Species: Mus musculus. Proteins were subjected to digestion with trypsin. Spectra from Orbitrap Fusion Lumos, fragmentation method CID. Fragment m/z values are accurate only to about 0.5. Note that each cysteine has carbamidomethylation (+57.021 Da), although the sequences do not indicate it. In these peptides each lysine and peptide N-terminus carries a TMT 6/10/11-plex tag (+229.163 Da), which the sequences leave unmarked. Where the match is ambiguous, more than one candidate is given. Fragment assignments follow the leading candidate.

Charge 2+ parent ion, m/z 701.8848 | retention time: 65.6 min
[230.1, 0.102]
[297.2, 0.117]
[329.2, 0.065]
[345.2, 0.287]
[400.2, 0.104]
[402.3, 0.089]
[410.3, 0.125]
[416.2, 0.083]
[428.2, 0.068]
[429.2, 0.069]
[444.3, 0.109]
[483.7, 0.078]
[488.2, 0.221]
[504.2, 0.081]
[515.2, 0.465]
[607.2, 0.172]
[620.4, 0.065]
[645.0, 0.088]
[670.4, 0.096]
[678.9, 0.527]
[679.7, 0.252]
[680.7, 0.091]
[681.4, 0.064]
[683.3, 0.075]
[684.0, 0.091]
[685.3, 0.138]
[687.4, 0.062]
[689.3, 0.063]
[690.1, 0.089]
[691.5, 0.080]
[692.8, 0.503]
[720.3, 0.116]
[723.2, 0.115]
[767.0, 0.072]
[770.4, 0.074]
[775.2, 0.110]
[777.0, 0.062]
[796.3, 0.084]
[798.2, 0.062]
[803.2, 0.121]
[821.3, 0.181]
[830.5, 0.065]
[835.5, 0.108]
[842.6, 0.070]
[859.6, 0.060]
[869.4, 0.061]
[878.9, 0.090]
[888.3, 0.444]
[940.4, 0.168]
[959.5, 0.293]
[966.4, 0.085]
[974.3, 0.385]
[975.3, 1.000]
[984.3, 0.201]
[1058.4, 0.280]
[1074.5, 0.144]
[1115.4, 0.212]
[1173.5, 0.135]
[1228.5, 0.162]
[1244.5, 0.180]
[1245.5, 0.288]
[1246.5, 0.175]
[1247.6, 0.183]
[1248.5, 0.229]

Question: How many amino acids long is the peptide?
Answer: 9 residues in total.

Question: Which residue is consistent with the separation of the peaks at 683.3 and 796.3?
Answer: It works out to 113.0, which fits leucine or isoleucine (L/I) (residue mass 113.1).

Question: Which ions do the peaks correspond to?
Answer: 683.3: y5, 796.3: y6, 1058.4: y8, 345.2: b1, 444.3: b2, 607.2: b3, 720.3: b4, 821.3: b5, 984.3: b6, 1115.4: b7, 1228.5: b8, 803.2: b5-H2O, 966.4: b6-H2O, 416.2: a2, 692.8: precursor-H2O^2+

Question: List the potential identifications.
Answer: DVYLTYMLR [almost certain]

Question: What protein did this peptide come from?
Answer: TraB domain-containing protein (Trabd, Q99JY4), residues 259 to 267 (shared; other genes: 1).

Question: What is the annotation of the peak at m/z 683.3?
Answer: m/z 683.3 is assigned as y5, that is, the last 5 residues (TYMLR), charge 1+.

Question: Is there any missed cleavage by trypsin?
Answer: Missed cleavages: none.

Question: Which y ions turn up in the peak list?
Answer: y5, y6 and y8.